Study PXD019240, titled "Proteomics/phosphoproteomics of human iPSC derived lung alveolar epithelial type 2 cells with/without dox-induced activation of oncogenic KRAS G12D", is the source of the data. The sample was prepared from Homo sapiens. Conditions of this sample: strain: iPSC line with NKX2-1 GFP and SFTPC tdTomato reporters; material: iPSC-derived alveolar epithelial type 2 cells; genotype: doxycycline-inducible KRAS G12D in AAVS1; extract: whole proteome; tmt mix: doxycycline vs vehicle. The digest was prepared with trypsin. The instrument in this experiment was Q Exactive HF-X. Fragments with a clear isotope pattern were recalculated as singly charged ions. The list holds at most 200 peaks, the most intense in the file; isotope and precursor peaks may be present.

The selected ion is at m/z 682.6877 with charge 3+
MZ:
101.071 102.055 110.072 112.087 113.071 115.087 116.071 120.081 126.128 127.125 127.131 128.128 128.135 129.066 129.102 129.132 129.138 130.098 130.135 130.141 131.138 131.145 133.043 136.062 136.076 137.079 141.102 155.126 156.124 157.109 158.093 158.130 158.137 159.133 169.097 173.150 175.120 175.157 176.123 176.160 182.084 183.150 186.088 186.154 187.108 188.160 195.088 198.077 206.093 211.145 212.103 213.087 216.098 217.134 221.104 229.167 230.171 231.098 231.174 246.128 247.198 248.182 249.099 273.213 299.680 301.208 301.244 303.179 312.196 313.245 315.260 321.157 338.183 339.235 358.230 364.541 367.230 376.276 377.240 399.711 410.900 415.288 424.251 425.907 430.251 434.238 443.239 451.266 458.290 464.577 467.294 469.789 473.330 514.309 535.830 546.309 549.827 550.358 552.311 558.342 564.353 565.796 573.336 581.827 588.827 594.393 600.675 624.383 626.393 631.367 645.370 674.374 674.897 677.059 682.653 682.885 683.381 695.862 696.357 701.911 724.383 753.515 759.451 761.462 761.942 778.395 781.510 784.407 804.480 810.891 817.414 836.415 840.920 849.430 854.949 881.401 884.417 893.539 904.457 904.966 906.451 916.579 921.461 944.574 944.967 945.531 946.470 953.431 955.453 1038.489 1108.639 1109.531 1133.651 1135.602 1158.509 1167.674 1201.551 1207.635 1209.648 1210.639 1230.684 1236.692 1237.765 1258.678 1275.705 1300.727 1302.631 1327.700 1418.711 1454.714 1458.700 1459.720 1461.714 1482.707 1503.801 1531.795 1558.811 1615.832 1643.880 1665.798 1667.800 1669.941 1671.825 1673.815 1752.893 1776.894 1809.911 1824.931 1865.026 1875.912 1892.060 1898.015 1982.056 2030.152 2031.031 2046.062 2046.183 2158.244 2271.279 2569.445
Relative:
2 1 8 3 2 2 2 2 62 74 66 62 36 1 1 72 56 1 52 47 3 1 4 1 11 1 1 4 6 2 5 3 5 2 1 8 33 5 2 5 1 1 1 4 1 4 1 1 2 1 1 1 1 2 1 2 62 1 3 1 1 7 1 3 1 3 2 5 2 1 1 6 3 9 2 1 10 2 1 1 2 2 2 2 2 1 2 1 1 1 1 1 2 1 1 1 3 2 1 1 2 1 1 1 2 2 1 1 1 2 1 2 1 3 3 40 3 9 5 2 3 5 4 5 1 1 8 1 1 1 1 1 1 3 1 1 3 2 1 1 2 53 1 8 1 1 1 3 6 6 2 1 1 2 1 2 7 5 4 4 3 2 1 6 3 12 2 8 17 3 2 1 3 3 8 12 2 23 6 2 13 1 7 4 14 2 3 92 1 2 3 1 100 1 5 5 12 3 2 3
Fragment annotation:
* 175.120 = y1
* 338.183 = y2
* 451.266 = y3
* 564.353 = y4
* 724.383 = y5
* 884.417 = y6
* 955.453 = y7
* 367.230 = b1
* 424.251 = b2
* 781.510 = b3
* 944.574 = b4
* 546.309 = b5++
* 581.827 = b6++
* 1482.707 = b8
* 854.949 = b10++
* 157.109 = y1-H2O
* 158.093 = y1-NH3
* 321.157 = y2-NH3
* 434.238 = y3-NH3
* 1038.489 = y8-CH4SO
* 1201.551 = y9-CH4SO
* 1558.811 = y10-CH4SO
* 1615.832 = y11-CH4SO
* 1258.678 = b7-CH4SO
* 1418.711 = b8-CH4SO
* 1531.795 = b9-CH4SO
* 339.235 = a1
* 753.515 = a3
* 916.579 = a4
* 1454.714 = a8
* 2046.062 = prec
* 110.072 = imm. H
* 112.087 = imm. R-NH3
* 133.043 = imm. C(cam)
* 136.076 = imm. Y
* 230.171 = intact tag
* 126.128 = reporter ion
* 127.125 = reporter ion
* 127.131 = reporter ion
* 128.128 = reporter ion
* 128.135 = reporter ion
* 129.132 = reporter ion
* 129.138 = reporter ion
* 130.135 = reporter ion
* 130.141 = reporter ion
* 131.138 = reporter ion
* 131.145 = reporter ion
* 137.079 = imm. Y isotope
* 176.123 = y1 isotope
* 231.174 = intact tag isotope
Peptide call: (tmt)-HGK(tmt)YM(ox)AC(cam)C(cam)LLYR
Posterior probability: 0.99
Next best: none
Elemental formula: C84[13C]8H146N22[15N]2O22S3
Monoisotopic mass: 2045.0415 Da
Error: -0.1 ppm
Share of listed intensity explained: 59%
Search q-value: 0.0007
Precursor neutral mass: 2045.041 Da
Order not shown by the fragments: none